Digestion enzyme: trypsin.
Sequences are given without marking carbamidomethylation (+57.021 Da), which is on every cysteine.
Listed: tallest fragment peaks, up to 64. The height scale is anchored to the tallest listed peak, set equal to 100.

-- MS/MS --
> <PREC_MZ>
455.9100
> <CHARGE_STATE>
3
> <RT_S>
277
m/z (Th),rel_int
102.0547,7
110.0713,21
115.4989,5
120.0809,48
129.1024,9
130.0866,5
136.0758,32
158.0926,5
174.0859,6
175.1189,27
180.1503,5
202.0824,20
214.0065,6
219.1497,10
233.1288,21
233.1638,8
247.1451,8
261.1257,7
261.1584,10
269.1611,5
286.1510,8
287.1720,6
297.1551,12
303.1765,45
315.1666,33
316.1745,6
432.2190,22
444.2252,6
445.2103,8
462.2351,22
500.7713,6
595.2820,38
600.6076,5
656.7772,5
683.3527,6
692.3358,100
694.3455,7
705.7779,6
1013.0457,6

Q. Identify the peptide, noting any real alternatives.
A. NSLFVLPYEQR, probability 99%

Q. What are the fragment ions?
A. 175.12 (y1), 303.18 (y2), 432.22 (y3), 595.28 (y4), 692.34 (y5), 202.08 (b2), 315.17 (b3), 462.24 (b4), 158.09 (y1-NH3), 286.15 (y2-NH3), 297.16 (b3-H2O), 444.23 (b4-H2O), 445.21 (b4-NH3), 174.09 (a2), 287.17 (a3), 219.15 (internal FV-CO), 233.13 (internal PY-CO), 233.16 (internal LF-CO), 247.15 (internal FV), 261.13 (internal PY), 261.16 (internal LF), 102.05 (imm E), 120.08 (imm F), 136.08 (imm Y)

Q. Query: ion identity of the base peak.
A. The peak at m/z 692.3358 is assigned to y5, which represents the last 5 residues (PYEQR), charge 1+.

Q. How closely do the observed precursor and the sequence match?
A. We calculate m/z 455.9102, so the error is -0.5 ppm.

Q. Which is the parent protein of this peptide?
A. phospholipase D (AM496_02630, A0ABD4B6I4, Helicobacter pylori), residues 25 to 35; it is shared, with other genes numbering 16.

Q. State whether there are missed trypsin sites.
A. It has none.